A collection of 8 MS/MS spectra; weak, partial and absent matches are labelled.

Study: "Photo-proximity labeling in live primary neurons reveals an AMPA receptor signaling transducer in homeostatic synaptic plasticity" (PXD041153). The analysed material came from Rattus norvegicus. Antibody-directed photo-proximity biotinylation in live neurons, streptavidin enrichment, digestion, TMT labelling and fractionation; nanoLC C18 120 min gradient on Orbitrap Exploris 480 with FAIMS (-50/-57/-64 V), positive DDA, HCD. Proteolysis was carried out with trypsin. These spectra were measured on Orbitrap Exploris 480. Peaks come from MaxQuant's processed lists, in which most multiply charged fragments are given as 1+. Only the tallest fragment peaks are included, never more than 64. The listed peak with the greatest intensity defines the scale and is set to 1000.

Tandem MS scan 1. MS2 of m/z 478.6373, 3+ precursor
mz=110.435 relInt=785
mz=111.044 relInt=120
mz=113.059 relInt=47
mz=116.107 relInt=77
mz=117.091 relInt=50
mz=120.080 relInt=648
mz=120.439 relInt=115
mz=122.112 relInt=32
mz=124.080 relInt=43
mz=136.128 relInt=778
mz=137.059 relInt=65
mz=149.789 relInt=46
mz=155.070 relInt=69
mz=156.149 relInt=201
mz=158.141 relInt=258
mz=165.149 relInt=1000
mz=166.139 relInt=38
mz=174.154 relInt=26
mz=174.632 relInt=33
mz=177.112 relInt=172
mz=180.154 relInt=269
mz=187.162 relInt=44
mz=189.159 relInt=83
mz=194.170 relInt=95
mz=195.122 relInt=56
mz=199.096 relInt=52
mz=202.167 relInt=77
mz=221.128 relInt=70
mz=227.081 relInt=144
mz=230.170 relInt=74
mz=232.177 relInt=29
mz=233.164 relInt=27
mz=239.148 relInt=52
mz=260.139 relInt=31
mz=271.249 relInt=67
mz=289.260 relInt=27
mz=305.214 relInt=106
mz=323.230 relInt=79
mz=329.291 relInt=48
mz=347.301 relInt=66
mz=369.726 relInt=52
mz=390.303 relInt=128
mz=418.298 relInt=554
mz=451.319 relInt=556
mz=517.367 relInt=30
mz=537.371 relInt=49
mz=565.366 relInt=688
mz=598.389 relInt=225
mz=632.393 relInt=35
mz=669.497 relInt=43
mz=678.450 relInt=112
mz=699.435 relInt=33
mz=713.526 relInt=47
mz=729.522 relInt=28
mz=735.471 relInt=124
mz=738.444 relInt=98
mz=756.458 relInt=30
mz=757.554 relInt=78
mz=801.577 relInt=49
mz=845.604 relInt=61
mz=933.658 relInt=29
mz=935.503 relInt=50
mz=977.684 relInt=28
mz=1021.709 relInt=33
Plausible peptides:
1. [TMTpro]-IFIGTFK[TMTpro], probability 0.95
Matched intensity: 37%
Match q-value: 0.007
Observed mass: 1432.890 Da
Order not shown by the fragments: none
Explained peaks:
mz=110.435 relInt=785 label=?
mz=111.044 relInt=120 label=?
mz=113.059 relInt=47 label=?
mz=116.107 relInt=77 label=?
mz=117.091 relInt=50 label=?
mz=120.080 relInt=648 label=immonium F
mz=120.439 relInt=115 label=?
mz=122.112 relInt=32 label=?
mz=124.080 relInt=43 label=?
mz=136.128 relInt=778 label=?
mz=137.059 relInt=65 label=?
mz=149.789 relInt=46 label=?
mz=155.070 relInt=69 label=?
mz=156.149 relInt=201 label=?
mz=158.141 relInt=258 label=?
mz=165.149 relInt=1000 label=?
mz=166.139 relInt=38 label=?
mz=174.154 relInt=26 label=?
mz=174.632 relInt=33 label=?
mz=177.112 relInt=172 label=?
mz=180.154 relInt=269 label=?
mz=187.162 relInt=44 label=?
mz=189.159 relInt=83 label=?
mz=194.170 relInt=95 label=?
mz=195.122 relInt=56 label=?
mz=199.096 relInt=52 label=?
mz=202.167 relInt=77 label=?
mz=221.128 relInt=70 label=?
mz=227.081 relInt=144 label=?
mz=230.170 relInt=74 label=?
mz=232.177 relInt=29 label=?
mz=233.164 relInt=27 label=?
mz=239.148 relInt=52 label=?
mz=260.139 relInt=31 label=?
mz=271.249 relInt=67 label=?
mz=289.260 relInt=27 label=?
mz=305.214 relInt=106 label=tag ion
mz=323.230 relInt=79 label=?
mz=329.291 relInt=48 label=?
mz=347.301 relInt=66 label=?
mz=369.726 relInt=52 label=y4-H2O++
mz=390.303 relInt=128 label=a1
mz=418.298 relInt=554 label=b1
mz=451.319 relInt=556 label=y1
mz=517.367 relInt=30 label=?
mz=537.371 relInt=49 label=a2
mz=565.366 relInt=688 label=b2
mz=598.389 relInt=225 label=y2
mz=632.393 relInt=35 label=?
mz=669.497 relInt=43 label=?
mz=678.450 relInt=112 label=b3
mz=699.435 relInt=33 label=y3
mz=713.526 relInt=47 label=?
mz=729.522 relInt=28 label=?
mz=735.471 relInt=124 label=b4
mz=738.444 relInt=98 label=y4-H2O
mz=756.458 relInt=30 label=y4
mz=757.554 relInt=78 label=?
mz=801.577 relInt=49 label=?
mz=845.604 relInt=61 label=?
mz=933.658 relInt=29 label=?
mz=935.503 relInt=50 label=?
mz=977.684 relInt=28 label=?
mz=1021.709 relInt=33 label=?

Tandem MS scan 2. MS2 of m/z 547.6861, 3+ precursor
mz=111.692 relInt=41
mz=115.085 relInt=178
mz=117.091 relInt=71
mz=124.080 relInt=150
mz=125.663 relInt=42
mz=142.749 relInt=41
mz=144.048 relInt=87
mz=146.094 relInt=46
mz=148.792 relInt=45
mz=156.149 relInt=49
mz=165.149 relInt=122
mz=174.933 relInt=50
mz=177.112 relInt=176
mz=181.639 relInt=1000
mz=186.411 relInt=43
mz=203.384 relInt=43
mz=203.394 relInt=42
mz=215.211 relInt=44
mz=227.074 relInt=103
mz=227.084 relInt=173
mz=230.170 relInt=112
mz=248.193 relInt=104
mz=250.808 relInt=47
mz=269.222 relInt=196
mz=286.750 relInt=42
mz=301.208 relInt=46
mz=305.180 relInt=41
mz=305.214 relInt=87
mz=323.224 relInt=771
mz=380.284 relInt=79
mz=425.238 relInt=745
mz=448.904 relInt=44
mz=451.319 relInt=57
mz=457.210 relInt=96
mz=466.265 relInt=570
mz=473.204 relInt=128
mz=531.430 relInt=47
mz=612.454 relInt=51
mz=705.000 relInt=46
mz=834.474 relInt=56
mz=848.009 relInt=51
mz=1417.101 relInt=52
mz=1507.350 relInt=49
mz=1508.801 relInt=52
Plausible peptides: no peptide assigned
Observed mass: 1640.036 Da

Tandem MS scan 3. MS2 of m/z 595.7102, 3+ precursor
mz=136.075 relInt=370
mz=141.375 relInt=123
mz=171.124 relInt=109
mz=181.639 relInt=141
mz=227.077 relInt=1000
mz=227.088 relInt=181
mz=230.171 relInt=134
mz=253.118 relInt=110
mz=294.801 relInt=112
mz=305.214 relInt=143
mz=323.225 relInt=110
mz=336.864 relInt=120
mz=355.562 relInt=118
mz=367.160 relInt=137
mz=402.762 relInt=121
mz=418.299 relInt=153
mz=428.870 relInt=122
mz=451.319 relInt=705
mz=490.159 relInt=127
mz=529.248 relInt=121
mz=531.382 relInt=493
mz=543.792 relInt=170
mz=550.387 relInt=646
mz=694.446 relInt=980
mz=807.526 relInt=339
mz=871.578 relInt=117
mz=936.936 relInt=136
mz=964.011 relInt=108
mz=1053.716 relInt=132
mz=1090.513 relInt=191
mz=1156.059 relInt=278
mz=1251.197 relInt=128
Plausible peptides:
1. [TMTpro]-ILYISNNLVK[TMTpro], probability 0.90
Matched intensity: 48%
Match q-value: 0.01
Protein's organism: Rattus norvegicus
Observed mass: 1784.109 Da
Order not shown by the fragments: S5-L8
Explained peaks:
mz=136.075 relInt=370 label=immonium Y
mz=141.375 relInt=123 label=?
mz=171.124 relInt=109 label=?
mz=181.639 relInt=141 label=?
mz=227.077 relInt=1000 label=?
mz=227.088 relInt=181 label=?
mz=230.171 relInt=134 label=?
mz=253.118 relInt=110 label=?
mz=294.801 relInt=112 label=?
mz=305.214 relInt=143 label=tag ion
mz=323.225 relInt=110 label=?
mz=336.864 relInt=120 label=?
mz=355.562 relInt=118 label=?
mz=367.160 relInt=137 label=?
mz=402.762 relInt=121 label=?
mz=418.299 relInt=153 label=b1
mz=428.870 relInt=122 label=?
mz=451.319 relInt=705 label=y1
mz=490.159 relInt=127 label=?
mz=529.248 relInt=121 label=?
mz=531.382 relInt=493 label=b2
mz=543.792 relInt=170 label=?
mz=550.387 relInt=646 label=y2
mz=694.446 relInt=980 label=b3
mz=807.526 relInt=339 label=b4
mz=871.578 relInt=117 label=?
mz=936.936 relInt=136 label=?
mz=964.011 relInt=108 label=?
mz=1053.716 relInt=132 label=?
mz=1090.513 relInt=191 label=?
mz=1156.059 relInt=278 label=?
mz=1251.197 relInt=128 label=?

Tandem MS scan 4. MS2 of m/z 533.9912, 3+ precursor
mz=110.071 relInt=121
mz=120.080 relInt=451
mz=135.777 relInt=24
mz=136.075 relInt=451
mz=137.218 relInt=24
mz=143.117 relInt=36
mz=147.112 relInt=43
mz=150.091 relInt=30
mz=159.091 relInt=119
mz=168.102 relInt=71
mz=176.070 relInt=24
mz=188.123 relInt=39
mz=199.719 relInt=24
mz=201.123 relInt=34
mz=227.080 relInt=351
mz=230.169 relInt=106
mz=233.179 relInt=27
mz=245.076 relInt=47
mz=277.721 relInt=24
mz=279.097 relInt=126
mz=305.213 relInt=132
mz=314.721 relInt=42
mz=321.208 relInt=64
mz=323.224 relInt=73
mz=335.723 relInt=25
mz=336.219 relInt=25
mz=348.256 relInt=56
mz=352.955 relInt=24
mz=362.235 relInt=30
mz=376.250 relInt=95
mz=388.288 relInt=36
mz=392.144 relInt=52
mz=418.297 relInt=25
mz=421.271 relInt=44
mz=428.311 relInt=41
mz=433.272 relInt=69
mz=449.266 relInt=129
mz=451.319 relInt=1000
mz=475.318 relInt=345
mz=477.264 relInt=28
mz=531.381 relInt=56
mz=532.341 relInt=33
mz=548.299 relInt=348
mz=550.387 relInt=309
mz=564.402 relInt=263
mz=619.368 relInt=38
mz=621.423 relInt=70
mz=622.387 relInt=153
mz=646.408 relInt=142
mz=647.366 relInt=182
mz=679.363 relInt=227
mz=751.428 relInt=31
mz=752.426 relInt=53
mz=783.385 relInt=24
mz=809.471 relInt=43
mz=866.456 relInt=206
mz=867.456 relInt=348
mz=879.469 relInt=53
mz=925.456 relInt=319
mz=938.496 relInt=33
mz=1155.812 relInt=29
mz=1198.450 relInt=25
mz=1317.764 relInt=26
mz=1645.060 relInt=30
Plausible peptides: not identified
Observed mass: 1598.952 Da

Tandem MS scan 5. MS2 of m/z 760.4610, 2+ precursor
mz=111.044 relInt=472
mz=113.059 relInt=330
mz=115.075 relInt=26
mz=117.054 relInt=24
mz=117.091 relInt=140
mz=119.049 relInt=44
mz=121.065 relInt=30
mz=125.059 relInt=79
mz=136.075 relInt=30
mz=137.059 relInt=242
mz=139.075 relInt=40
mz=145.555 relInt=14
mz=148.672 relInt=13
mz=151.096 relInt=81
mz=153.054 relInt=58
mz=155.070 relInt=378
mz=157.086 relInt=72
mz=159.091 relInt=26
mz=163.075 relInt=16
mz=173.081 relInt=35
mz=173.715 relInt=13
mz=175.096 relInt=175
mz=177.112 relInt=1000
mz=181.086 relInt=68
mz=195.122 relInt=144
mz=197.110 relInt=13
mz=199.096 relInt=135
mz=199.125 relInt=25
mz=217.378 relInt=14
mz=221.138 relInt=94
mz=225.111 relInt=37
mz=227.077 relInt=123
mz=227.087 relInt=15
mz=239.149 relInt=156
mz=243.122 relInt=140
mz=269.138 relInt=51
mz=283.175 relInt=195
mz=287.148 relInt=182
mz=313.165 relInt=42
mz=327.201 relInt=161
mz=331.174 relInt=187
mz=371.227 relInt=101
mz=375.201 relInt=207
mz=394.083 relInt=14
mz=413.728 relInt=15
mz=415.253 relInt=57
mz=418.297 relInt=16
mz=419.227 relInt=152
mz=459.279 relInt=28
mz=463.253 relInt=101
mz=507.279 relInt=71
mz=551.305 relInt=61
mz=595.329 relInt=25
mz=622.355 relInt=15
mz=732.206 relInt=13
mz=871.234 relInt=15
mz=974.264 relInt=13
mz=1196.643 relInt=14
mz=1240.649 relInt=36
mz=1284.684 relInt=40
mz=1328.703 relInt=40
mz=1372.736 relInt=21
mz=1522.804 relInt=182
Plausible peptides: no reliable match
Observed mass: 1518.907 Da

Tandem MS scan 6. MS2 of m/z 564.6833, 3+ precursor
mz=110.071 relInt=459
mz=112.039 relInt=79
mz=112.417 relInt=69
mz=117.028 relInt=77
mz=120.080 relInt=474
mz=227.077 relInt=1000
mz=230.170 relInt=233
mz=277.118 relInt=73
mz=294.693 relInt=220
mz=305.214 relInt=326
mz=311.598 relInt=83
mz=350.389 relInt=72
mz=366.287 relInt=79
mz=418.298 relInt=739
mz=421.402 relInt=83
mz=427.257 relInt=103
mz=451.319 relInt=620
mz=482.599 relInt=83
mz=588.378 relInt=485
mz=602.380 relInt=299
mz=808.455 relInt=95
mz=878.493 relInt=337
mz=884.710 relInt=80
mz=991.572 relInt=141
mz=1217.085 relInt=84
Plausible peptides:
1. [TMTpro]-LPSFELLHK[TMTpro], probability 0.90
Matched intensity: 65%
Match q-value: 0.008
Protein's organism: Rattus norvegicus
Observed mass: 1691.028 Da
Order not shown by the fragments: P2-S3, F4-E5
Explained peaks:
mz=110.071 relInt=459 label=immonium H
mz=112.039 relInt=79 label=?
mz=112.417 relInt=69 label=?
mz=117.028 relInt=77 label=?
mz=120.080 relInt=474 label=immonium F
mz=227.077 relInt=1000 label=?
mz=230.170 relInt=233 label=?
mz=277.118 relInt=73 label=int(FE)
mz=294.693 relInt=220 label=y2++
mz=305.214 relInt=326 label=tag ion
mz=311.598 relInt=83 label=?
mz=350.389 relInt=72 label=?
mz=366.287 relInt=79 label=?
mz=418.298 relInt=739 label=b1
mz=421.402 relInt=83 label=?
mz=427.257 relInt=103 label=?
mz=451.319 relInt=620 label=y1
mz=482.599 relInt=83 label=?
mz=588.378 relInt=485 label=y2
mz=602.380 relInt=299 label=b3
mz=808.455 relInt=95 label=?
mz=878.493 relInt=337 label=b5
mz=884.710 relInt=80 label=?
mz=991.572 relInt=141 label=b6
mz=1217.085 relInt=84 label=?

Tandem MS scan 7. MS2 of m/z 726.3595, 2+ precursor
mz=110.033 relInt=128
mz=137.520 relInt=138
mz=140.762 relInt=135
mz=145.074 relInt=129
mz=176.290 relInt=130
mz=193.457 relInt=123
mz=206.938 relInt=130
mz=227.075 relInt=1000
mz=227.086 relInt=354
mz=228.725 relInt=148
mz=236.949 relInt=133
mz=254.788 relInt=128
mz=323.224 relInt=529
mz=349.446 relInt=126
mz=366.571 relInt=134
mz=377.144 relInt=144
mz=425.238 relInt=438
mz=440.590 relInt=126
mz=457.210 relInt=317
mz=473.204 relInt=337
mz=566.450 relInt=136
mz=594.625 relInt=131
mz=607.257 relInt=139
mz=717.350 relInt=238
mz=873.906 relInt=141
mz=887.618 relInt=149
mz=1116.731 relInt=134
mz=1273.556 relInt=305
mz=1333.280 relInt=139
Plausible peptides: no reliable match
Observed mass: 1450.704 Da

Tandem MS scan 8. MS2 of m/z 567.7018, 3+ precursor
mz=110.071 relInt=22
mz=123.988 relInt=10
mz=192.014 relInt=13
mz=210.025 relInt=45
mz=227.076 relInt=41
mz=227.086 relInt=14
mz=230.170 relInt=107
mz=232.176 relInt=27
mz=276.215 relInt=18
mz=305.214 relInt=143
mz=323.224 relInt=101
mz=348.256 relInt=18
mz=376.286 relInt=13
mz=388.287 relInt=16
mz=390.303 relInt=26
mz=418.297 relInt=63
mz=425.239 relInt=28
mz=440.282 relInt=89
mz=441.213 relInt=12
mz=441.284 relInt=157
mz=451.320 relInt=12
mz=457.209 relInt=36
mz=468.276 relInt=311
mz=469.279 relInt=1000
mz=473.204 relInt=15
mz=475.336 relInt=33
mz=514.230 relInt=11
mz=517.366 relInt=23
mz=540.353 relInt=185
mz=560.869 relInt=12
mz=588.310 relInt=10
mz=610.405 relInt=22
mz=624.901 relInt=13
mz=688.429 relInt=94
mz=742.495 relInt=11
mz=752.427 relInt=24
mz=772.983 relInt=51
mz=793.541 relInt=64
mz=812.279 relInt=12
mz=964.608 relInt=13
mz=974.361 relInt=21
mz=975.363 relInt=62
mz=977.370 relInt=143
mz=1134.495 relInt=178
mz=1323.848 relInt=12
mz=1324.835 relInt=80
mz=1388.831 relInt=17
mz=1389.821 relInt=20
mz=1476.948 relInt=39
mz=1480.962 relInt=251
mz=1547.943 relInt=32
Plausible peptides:
1. [TMTpro]-IVK[TMTpro]PGM[Oxidation]K[TMTpro], probability 0.45
Observed mass: 1700.084 Da
Explained peaks:
mz=110.071 relInt=22 label=?
mz=123.988 relInt=10 label=?
mz=192.014 relInt=13 label=?
mz=210.025 relInt=45 label=?
mz=227.076 relInt=41 label=?
mz=227.086 relInt=14 label=?
mz=230.170 relInt=107 label=?
mz=232.176 relInt=27 label=?
mz=276.215 relInt=18 label=?
mz=305.214 relInt=143 label=tag ion
mz=323.224 relInt=101 label=?
mz=348.256 relInt=18 label=?
mz=376.286 relInt=13 label=?
mz=388.287 relInt=16 label=?
mz=390.303 relInt=26 label=a1
mz=418.297 relInt=63 label=b1
mz=425.239 relInt=28 label=?
mz=440.282 relInt=89 label=?
mz=441.213 relInt=12 label=?
mz=441.284 relInt=157 label=?
mz=451.320 relInt=12 label=y1
mz=457.209 relInt=36 label=?
mz=468.276 relInt=311 label=?
mz=469.279 relInt=1000 label=?
mz=473.204 relInt=15 label=?
mz=475.336 relInt=33 label=b3++
mz=514.230 relInt=11 label=?
mz=517.366 relInt=23 label=b2
mz=540.353 relInt=185 label=?
mz=560.869 relInt=12 label=?
mz=588.310 relInt=10 label=?
mz=610.405 relInt=22 label=?
mz=624.901 relInt=13 label=?
mz=688.429 relInt=94 label=y4-CH4SO
mz=742.495 relInt=11 label=?
mz=752.427 relInt=24 label=y4
mz=772.983 relInt=51 label=?
mz=793.541 relInt=64 label=?
mz=812.279 relInt=12 label=?
mz=964.608 relInt=13 label=?
mz=974.361 relInt=21 label=?
mz=975.363 relInt=62 label=?
mz=977.370 relInt=143 label=?
mz=1134.495 relInt=178 label=?
mz=1323.848 relInt=12 label=?
mz=1324.835 relInt=80 label=?
mz=1388.831 relInt=17 label=?
mz=1389.821 relInt=20 label=?
mz=1476.948 relInt=39 label=?
mz=1480.962 relInt=251 label=?
mz=1547.943 relInt=32 label=?